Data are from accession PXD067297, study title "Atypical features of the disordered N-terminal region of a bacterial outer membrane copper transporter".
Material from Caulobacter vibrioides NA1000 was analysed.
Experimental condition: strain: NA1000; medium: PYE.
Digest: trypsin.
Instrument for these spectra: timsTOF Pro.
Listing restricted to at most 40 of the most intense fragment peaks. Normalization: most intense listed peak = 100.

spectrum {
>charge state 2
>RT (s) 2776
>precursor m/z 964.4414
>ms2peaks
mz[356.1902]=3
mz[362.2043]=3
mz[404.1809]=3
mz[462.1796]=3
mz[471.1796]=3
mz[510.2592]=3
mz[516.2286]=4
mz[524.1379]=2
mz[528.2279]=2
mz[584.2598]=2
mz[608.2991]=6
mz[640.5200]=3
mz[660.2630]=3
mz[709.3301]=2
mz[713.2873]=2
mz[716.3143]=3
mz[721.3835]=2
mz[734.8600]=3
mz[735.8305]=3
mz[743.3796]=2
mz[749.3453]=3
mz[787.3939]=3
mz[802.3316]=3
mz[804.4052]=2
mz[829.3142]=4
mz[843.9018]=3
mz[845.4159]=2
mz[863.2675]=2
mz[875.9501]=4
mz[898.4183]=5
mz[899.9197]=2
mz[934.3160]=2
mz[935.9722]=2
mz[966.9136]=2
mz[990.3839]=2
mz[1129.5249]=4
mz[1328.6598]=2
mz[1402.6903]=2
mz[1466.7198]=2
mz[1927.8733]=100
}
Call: MGDTGPTAADLVNTLDHAE
Conf.: 0.90
Runners-up: none
Mods: none | Formula: C79H126N22O32S | Monoisotopic mass: 1926.8629 Da | Precursor mass error: +2.8 ppm | Explained intensity: 12% | Cleavages seen: 7 of 18 | Protein: Ribosomal RNA small subunit methyltransferase H (rsmH, B8H0A2) | Location: 120-138 | Measured neutral mass: 1926.868 Da | Cleavage: one end was not made by the enzyme
Fragment matches: 471.1796 is y4, 584.2598 is y5, 660.2630 is b7, 713.2873 is b8-H2O, 802.3316 is b9, 898.4183 is y8, 1129.5249 is b12, 1466.7198 is y14